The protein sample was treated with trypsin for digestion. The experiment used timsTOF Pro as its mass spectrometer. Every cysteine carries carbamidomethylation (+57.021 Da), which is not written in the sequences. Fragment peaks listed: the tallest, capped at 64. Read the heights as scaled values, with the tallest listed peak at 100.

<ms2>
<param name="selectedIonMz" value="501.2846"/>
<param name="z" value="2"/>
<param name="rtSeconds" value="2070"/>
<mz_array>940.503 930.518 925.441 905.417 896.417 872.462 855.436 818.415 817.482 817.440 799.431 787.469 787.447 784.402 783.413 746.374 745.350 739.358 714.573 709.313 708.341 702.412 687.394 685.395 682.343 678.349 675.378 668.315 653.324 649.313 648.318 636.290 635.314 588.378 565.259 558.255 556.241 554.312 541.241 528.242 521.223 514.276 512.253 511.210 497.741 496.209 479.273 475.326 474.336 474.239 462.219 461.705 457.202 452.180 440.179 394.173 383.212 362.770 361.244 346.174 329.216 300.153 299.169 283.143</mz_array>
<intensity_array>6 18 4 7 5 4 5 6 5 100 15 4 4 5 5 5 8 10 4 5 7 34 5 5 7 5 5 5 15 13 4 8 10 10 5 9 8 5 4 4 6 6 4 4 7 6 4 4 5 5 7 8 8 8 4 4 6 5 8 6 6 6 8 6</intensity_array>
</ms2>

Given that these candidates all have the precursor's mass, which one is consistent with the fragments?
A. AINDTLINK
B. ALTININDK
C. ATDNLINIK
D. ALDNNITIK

The answer is D, ALDNNITIK. Match counts for b and y ions: 4 for A, 2 for B, 1 for C and 8 for D.

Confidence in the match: secure, 99%
Ions assigned: 361.244 y3+ | 474.336 y4+ | 588.378 y5+ | 702.412 y6+ | 817.440 y7+ | 930.518 y8+ | 300.153 b3+ | 528.242 b5+ | 685.395 y6-NH3+ | 799.431 y7-H2O+ | 511.210 b5-NH3+ | 457.202 LDNN internal